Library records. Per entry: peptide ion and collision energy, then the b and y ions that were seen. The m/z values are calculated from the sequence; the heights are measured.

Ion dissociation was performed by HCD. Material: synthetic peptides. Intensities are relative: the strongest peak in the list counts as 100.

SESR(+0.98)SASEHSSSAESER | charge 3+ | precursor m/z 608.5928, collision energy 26
175.119 2 y(1)
217.082 52 b(2)
304.114 9 b(3)
391.194 3 y(3)
461.199 3 b(4)
495.218 6 y(9)^2
520.236 4 y(4)
530.221 1 b(10)^2
548.231 1 b(5)
559.739 3 y(10)^2
603.255 42 y(11)^2
638.774 22 y(12)^2
678.305 4 y(6)
682.290 100 y(13)^2
760.832 12 y(14)^2
765.337 6 y(7)
804.348 79 y(15)^2
852.369 9 y(8)
868.870 1 y(16)^2
989.428 2 y(9)

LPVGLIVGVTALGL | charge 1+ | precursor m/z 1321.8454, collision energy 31
211.144 26 b(2)
367.234 60 b(4)
480.318 100 b(5)
593.402 46 b(6)
692.471 31 b(7)
749.492 18 b(8)
848.560 22 b(9)
949.608 9 b(10)
1020.645 11 b(11)

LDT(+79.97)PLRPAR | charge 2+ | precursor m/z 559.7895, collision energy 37
175.119 19 y(1)
229.118 4 b(2)
250.159 2 y(4)^2
306.701 1 y(5)^2
343.209 26 y(3)
355.227 100 y(6)^2
410.132 1 b(3)
499.310 3 y(4)
612.394 1 y(5)
709.447 5 y(6)
776.370 2 b(6)